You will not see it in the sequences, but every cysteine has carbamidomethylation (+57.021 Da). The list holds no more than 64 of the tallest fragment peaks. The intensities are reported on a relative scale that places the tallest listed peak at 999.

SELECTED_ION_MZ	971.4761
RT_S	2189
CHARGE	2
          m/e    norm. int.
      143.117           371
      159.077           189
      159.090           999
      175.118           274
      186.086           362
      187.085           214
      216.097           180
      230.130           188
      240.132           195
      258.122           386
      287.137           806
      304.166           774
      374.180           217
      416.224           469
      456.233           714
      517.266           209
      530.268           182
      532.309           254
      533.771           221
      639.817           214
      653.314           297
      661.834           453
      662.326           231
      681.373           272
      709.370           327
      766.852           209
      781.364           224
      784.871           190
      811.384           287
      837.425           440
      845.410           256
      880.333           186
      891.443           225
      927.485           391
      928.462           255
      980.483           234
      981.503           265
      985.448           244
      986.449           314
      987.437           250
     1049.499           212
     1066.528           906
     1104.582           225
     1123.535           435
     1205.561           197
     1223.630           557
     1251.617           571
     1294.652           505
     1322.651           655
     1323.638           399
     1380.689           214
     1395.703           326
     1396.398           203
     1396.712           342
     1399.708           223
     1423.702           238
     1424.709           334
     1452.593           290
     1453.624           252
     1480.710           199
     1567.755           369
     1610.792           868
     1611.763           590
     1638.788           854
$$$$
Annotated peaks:
304.17,y2 +WV
186.09,b2 +GQ
456.23,b4 +NR
709.37,b7 +PGV
837.43,b8 +Q
1066.53,b10 +TQ
533.77,b10++
1251.62,b12 +GQ
1322.65,b13 +A
661.83,b13++
1423.70,b14 +T
1480.71,b15 +G
1567.76,b16 +S
1638.79,b17 +A
987.44,y10-NH3
1049.50,b10-NH3
653.31,b13-NH3++
811.38,b17-NH3++
681.37,a7
1294.65,a13
1395.70,a14
1610.79,a17
216.10,internal-GSA
159.09,W immonium
1396.71,a14 M+1
1424.71,b14 M+1
Match: GQNRPGVQTQGQATGSAWV (secure)
Theoretical neutral mass: 1940.9453 Da; Mass error: -3.9 ppm; Bond coverage: 11 of 18; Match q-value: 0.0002; Source protein: Cornulin (CRNN, Q9UBG3); Measured neutral mass: 1940.938 Da; Peptide ends: one end was not made by the enzyme; Residues the ladder does not order: G1-Q2, N3-R4, P5-V7, T9-Q10, G11-Q12, W18-V19

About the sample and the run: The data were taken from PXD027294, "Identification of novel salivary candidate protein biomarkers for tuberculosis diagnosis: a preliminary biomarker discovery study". Origin (species): Homo sapiens. Saliva from people presenting with symptoms suggestive of tuberculosis was profiled by label-free shotgun proteomics to find candidate diagnostic protein biomarkers. Eleven confirmed TB cases were age-matched with eleven patients with other respiratory diseases, and pooled TB and non-TB samples were also run. Salivary proteins methanol/chloroform precipitated, FASP trypsin digestion, C18 desalting; nanoLC C18 (60 min 6-40% acetonitrile gradient) on Q Exactive Orbitrap, top-10 data-dependent acquisition, positive mode. The sample: material: saliva. Proteolysis was carried out with trypsin. The mass spectrometer used was Q Exactive, with HCD as the fragmentation method.